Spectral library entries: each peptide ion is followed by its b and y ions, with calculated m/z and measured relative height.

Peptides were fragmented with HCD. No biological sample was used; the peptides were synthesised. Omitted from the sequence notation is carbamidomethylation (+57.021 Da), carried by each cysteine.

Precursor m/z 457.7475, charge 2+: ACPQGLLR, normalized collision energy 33
175.119|32 (y1)
232.075|20 (b2)
288.203|7 (y2)
342.214|43 (y6^2)
422.229|7 (y7^2)
458.309|9 (y4)
586.367|10 (y5)
683.420|100 (y6)

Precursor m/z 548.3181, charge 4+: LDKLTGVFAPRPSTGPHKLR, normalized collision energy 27
175.119|4 (y1)
229.118|11 (b2)
277.182|1 (y4^2)
288.203|3 (y2)
325.708|7 (y5^2)
354.219|3 (y6^2)
357.213|17 (b3)
364.221|1 (b7^2)
404.743|1 (y7^2)
415.911|2 (y11^3)
416.298|8 (y3)
437.755|1 (b8^2)
439.590|3 (y12^3)
448.259|1 (y8^2)
470.297|25 (b4)
473.274|1 (b9^2)
488.613|14 (y13^3)
496.785|2 (y9^2)
521.635|13 (y14^3)
540.642|40 (y15^3)
553.357|5 (y4)
571.345|5 (b5)
574.325|100 (y16^3)
592.325|1 (b17^3)
612.020|35 (y17^3)
623.362|27 (y11^2)
628.366|2 (b6)
635.023|1 (b18^3)
654.718|25 (y18^3)
658.881|20 (y12^2)
672.718|1 (b19^3)
693.060|12 (y19^3)
707.431|1 (y6)
727.435|3 (b7)
732.415|52 (y13^2)
770.928|3 (b15^2)
781.949|5 (y14^2)
810.460|25 (y15^2)
860.984|17 (y16^2)
874.503|1 (b8)
917.526|5 (y17^2)
992.564|1 (y9)

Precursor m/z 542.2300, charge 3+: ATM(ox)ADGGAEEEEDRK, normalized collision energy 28
147.113|2 (y1)
173.092|21 (b2)
303.214|9 (y2)
320.127|6 (b3)
338.667|2 (y5^2)
403.188|3 (y6^2)
418.241|2 (y3)
467.709|2 (y7^2)
503.228|4 (y8^2)
531.739|3 (y9^2)
547.283|5 (y4)
560.249|27 (y10^2)
617.763|42 (y11^2)
653.281|97 (y12^2)
676.326|8 (y5)
726.799|100 (y13^2)
777.323|5 (y14^2)
805.369|6 (y6)
934.411|4 (y7)
1119.491|3 (y10)

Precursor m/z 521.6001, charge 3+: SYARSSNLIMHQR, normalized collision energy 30
175.119|3 (y1)
220.622|8 (y3^2)
251.103|3 (b2)
286.142|13 (y4^2)
303.178|8 (y2)
342.684|3 (y5^2)
383.678|3 (b7^2)
399.226|3 (y6^2)
440.236|39 (y3)
478.241|4 (b4)
571.277|100 (y4)
652.305|2 (b6)
656.849|21 (y11^2)
684.361|31 (y5)
738.380|7 (y12^2)
766.348|52 (b7)
797.445|3 (y6)
879.432|57 (b8)
992.516|12 (b9)
1123.556|7 (b10)

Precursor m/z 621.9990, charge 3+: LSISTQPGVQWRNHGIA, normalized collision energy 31
201.123|35 (b2)
260.160|1 (y3)
314.207|1 (b3)
397.219|3 (y4)
401.239|2 (b4)
491.254|2 (y8^2)
511.262|1 (y5)
540.789|1 (y9^2)
569.299|2 (y10^2)
617.826|100 (y11^2)
667.363|4 (y6)
681.855|5 (y12^2)
732.379|17 (y13^2)
775.895|57 (y14^2)
831.429|3 (b15^2)
832.437|23 (y15^2)
853.443|8 (y7)
875.953|22 (y16^2)
981.501|10 (y8)
1080.570|2 (y9)
1137.591|4 (y10)
1234.644|35 (y11)
1362.703|1 (y12)

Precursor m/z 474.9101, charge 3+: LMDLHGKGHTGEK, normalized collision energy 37
147.113|60 (y1)
245.132|11 (b2)
333.177|35 (y3)
360.159|10 (b3)
434.225|35 (y4)
475.744|73 (y9^2)
532.286|22 (y10^2)
571.283|13 (y5)
589.799|29 (y11^2)
610.302|15 (b5)
628.305|35 (y6)
655.320|35 (y12^2)
667.323|20 (b6)
756.400|17 (y7)
795.418|22 (b7)
813.421|100 (y8)
950.480|23 (y9)